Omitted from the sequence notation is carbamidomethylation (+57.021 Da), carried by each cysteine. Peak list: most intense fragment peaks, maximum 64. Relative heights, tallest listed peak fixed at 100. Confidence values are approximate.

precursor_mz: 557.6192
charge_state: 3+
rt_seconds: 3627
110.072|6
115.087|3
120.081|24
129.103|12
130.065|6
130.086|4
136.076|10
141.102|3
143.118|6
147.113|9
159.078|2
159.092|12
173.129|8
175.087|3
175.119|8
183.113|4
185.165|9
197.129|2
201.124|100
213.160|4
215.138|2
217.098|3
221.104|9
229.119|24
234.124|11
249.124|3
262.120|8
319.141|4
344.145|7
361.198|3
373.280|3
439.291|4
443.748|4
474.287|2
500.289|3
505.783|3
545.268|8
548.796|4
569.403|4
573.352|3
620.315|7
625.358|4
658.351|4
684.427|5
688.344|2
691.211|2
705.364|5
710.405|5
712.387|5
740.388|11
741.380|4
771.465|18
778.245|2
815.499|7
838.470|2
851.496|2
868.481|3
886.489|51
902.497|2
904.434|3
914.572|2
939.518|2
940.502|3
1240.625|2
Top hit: NFGIGGDATQHVLWR
Probability: 0.99
Also possible: none
PTMs: none
Calculated mass: 1669.8325 Da
Backbone bonds with an ion: 11 of 14
From protein: Platelet-activating factor acetylhydrolase IB subunit alpha1 (pafah1b3, Q7ZTU4)
Location: 69-83
Observed mass: 1669.836 Da
Specificity: one end was not made by the enzyme
Residues the ladder does not order: N1-F2, G5-D7
Explained peaks: 110.07 is imm. H; 120.08 is imm. F; 159.09 is imm. W; 175.12 is y1; 234.12 is a2; 262.12 is b2; 319.14 is b3; 361.20 is y2; 474.29 is y3; 505.78 is y8 2+; 573.35 is y4; 620.32 is y11 2+; 705.36 is y13 2+; 710.41 is y5; 838.47 is y6; 939.52 is y7

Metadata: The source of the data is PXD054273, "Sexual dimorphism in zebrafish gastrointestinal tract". Taxon: Danio rerio. The sample: material: gastrointestinal tract. Proteins were digested with trypsin. The instrument was Q Exactive HF, and the fragmentation method was HCD.